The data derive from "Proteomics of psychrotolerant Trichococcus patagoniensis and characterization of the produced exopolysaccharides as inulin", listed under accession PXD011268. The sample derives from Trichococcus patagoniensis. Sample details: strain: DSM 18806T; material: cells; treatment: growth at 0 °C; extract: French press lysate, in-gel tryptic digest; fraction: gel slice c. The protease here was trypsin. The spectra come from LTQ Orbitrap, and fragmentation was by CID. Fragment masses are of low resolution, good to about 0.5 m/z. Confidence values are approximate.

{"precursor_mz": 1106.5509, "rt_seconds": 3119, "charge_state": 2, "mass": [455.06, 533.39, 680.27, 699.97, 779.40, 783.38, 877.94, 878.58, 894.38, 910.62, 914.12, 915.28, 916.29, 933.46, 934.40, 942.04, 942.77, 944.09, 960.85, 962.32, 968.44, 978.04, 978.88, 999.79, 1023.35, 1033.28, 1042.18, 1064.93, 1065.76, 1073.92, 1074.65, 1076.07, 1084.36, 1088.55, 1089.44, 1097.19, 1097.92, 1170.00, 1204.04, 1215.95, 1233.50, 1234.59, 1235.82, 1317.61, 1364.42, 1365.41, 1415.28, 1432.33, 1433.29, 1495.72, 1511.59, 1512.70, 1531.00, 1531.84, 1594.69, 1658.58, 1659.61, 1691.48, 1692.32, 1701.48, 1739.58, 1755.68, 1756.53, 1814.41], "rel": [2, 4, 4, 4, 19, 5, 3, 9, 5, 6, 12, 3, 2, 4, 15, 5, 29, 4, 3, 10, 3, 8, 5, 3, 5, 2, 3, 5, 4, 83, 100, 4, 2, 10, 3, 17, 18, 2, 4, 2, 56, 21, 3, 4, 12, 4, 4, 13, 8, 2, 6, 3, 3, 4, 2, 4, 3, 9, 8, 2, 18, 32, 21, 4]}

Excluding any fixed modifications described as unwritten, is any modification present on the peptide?
No, there is none to report.

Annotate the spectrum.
[(680.27, "y6"), (779.40, "y7 +V"), (894.38, "y8 +D"), (1023.35, "y9 +E"), (1233.50, "y11 +PI"), (1364.42, "y12 +M"), (1739.58, "y15 +PFM"), (934.40, "y16++ +K"), (455.06, "b4-H2O"), (699.97, "b6-NH3"), (962.32, "b8-NH3"), (1415.28, "b12-H2O"), (1097.19, "precursor-H2O++"), (1234.59, "y11 iso1"), (1365.41, "y12 iso1")]

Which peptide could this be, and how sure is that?
QTDKPFMMPIEDVFSITGR, confident, 99%

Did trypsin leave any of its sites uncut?
Missed sites: 0.

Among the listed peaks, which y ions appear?
y6, y7, y8, y9, y11, y12, y15 and y16.

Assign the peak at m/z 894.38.
The peak at m/z 894.38 belongs to y8, i.e. the last 8 residues (DVFSITGR), charge 1+.

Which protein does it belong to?
Elongation factor Tu (tuf, A0A2T5IP87), residues 206 to 224.